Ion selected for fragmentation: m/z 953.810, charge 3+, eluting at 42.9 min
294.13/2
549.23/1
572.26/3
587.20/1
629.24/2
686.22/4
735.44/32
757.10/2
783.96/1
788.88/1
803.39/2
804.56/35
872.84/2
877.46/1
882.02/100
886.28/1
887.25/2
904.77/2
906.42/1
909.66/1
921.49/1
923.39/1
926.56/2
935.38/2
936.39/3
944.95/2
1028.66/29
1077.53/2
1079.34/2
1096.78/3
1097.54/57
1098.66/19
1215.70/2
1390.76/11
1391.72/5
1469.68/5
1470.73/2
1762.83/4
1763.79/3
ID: (tmt)-GPPPPEPPVPPVPGGGGEEEAGGPGGADR
Chance of being right: 0.90
Modified residues: a TMT 6/10/11-plex tag on the N-terminus | Molecular formula: C122[13C]4H192N33[15N]O42 | Calculated monoisotopic mass: 2858.4038 Da | Bond coverage: 7 of 28 | From protein: Adhesion G protein-coupled receptor L1 (ADGRL1, O94910) | Species: Homo sapiens | Measured neutral mass: 2858.408 Da | Order not shown by the fragments: G1-E6, P7-V9, P10-V12, P13-E20, P24-R29
Matched peaks: 572.26 -> y6, 629.24 -> y7, 686.22 -> y8, 735.44 -> y17^2, 757.10 -> y9, 804.56 -> b6, 872.84 -> y20-H2O^2, 882.02 -> y20^2, 1028.66 -> y23^2, 1097.54 -> b9, 1098.66 -> b9+i, 1390.76 -> b12, 1391.72 -> b12+i, 1469.68 -> y17, 1470.73 -> y17+i, 1762.83 -> y20, 1763.79 -> y20+i

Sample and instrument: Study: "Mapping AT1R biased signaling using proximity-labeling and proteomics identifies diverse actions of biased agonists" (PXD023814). Source organism: Homo sapiens. Conditions of this sample: material: cells (streptavidin-enriched proximity-labeled proteins); genotype: doxycycline-inducible AT1R-APEX overexpression; extract: biotin-streptavidin enrichment; method: TMT multiplexed labeling, Orbitrap. Protease used: trypsin. Fragment ions were generated by CID. Low-resolution MS/MS; allow 0.5 m/z on fragment masses.